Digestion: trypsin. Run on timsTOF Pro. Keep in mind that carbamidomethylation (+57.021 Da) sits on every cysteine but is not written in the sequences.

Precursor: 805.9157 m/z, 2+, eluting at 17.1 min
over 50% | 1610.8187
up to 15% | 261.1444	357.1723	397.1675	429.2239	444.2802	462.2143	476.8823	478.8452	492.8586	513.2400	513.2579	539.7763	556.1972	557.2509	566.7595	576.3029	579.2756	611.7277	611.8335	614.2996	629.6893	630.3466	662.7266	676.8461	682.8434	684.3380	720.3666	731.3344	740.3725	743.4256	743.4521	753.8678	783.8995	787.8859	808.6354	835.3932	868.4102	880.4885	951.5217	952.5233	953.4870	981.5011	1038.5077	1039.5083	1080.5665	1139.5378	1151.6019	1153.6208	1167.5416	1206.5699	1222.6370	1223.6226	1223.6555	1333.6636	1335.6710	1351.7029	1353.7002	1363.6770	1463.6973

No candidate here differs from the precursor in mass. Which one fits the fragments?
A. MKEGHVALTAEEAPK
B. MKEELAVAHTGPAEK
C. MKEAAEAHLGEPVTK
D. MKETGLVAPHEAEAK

C fits best. Count the b and y ions that match: 4 for A, 4 for B, 17 for C and 4 for D.

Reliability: 0.99
Assignments:
- 357.1723: b7-H2O++
- 444.2802: y4
- 513.2579: b5-H2O
- 576.3029: y11++
- 611.8335: y12++
- 630.3466: y6
- 731.3344: b7
- 743.4256: y7
- 868.4102: b8
- 880.4885: y8
- 951.5217: y9
- 953.4870: a9
- 981.5011: b9
- 1038.5077: b10
- 1080.5665: y10
- 1151.6019: y11
- 1167.5416: b11
- 1222.6370: y12
- 1333.6636: y13-H2O
- 1335.6710: a13
- 1351.7029: y13
- 1363.6770: b13
- 1610.8187: prec